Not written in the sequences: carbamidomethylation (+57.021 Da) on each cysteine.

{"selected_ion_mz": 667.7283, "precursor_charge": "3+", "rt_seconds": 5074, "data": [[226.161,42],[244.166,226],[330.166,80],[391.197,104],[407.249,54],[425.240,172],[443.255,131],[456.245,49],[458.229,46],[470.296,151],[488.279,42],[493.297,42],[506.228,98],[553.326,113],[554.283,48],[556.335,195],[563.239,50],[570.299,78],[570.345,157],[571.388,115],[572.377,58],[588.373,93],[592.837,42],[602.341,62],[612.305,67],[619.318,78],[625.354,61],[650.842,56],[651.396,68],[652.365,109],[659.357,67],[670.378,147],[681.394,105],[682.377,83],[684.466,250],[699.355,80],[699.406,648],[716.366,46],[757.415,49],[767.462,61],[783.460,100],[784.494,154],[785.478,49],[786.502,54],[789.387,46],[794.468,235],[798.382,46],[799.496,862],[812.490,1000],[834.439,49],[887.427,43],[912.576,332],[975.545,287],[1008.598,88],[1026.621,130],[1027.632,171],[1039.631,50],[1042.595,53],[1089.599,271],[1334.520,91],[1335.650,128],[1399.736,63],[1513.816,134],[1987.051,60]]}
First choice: KLLDTQLYNLDLTLIPK
Probability: 0.99
Lower-ranked matches: none found
Modifications: none
Theoretical neutral mass: 2000.1558 Da
Matched intensity: 65%
Observed mass: 2000.163 Da
Marked peaks: 244.17 y2 +PK; 571.39 y5 +TLI; 684.47 y6 +L; 799.50 y7 +D; 912.58 y8 +L; 1026.62 y9 +N; 470.30 b4; 699.41 b6 +TQ; 812.49 b7 +L; 975.55 b8 +Y; 488.28 b8++; 1089.60 b9 +N; 659.36 b11++ +LD; 1008.60 y9-H2O; 681.39 b6-H2O; 682.38 b6-NH3; 794.47 b7-H2O; 592.84 b10-H2O++; 650.84 b11-NH3++; 1513.82 b13-H2O; 757.42 b13-H2O++; 784.49 a7; 330.17 int(LDT); 391.20 int(LYN); 456.25 int(NLDL); 506.23 int(YNLD)

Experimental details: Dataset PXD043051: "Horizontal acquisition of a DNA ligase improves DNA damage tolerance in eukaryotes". The specimen is from Adineta vaga. Experimental condition: material: whole animal soluble protein extract. Proteolysis was carried out with trypsin. The instrument was timsTOF Pro.